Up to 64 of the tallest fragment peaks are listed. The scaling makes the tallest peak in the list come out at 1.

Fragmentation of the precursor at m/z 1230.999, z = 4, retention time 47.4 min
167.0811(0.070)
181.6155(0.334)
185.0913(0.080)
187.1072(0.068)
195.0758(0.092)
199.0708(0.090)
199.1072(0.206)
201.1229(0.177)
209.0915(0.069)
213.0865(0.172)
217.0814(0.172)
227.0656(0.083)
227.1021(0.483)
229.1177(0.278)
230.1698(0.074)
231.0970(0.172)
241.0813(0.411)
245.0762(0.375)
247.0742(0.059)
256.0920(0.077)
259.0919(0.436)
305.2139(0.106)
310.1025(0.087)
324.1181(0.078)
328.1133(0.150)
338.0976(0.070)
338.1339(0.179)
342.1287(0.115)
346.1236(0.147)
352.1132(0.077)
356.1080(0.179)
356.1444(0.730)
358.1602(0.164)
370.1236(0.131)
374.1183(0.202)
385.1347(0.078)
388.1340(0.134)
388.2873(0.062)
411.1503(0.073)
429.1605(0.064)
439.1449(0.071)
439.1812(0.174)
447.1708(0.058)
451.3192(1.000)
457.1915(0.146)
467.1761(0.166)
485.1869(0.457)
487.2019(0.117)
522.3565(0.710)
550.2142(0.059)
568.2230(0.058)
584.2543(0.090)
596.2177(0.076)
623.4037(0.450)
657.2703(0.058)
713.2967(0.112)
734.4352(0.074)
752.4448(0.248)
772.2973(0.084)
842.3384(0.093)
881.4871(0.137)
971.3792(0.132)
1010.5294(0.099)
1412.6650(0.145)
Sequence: VEEEPEEEPEETAEDTTEDTEQDEDEEMDVGTDEEEETAK[+304.2071]
Chance of being right: 0.90
Formula: C190[13C]7H299N43[15N]2O99S
Calculated monoisotopic mass: 4919.9642 Da
Matched intensity: 58%
Bonds covered: 14 of 39
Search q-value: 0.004
Protein: Endoplasmin (HSP90B1, P14625)
Residues: 755-794
Taxon: Homo sapiens
Annotation:
451.3192 y1
522.3565 y2
623.4037 y3
752.4448 y4
881.4871 y5
1010.5294 y6
1412.6650 y10
229.1177 b2
358.1602 b3
487.2019 b4
584.2543 b5
713.2967 b6
842.3384 b7
971.3792 b8
734.4352 y4-H2O
201.1229 a2
328.1133 int(EDT-H2O)
338.1339 int(EEP-H2O)
346.1236 int(EDT)
356.1080 int(EDE-H2O)
356.1444 int(EEP)
370.1236 int(EEE-H2O)
374.1183 int(EDE)
388.1340 int(EEE)
447.1708 int(EDTT)
457.1915 int(PEET)
485.1869 int(EEEP)
657.2703 int(PEETAE)
305.2139 whole tag

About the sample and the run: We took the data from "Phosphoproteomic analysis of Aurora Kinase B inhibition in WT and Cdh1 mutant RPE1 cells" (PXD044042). Organism(s): Homo sapiens. The sample: strain: RPE1; material: cells; tmt mix: wild type and Cdh1 mutant, barasertib and untreated. Protease: trypsin. Fragment spectra were generated by HCD and measured on Orbitrap Eclipse.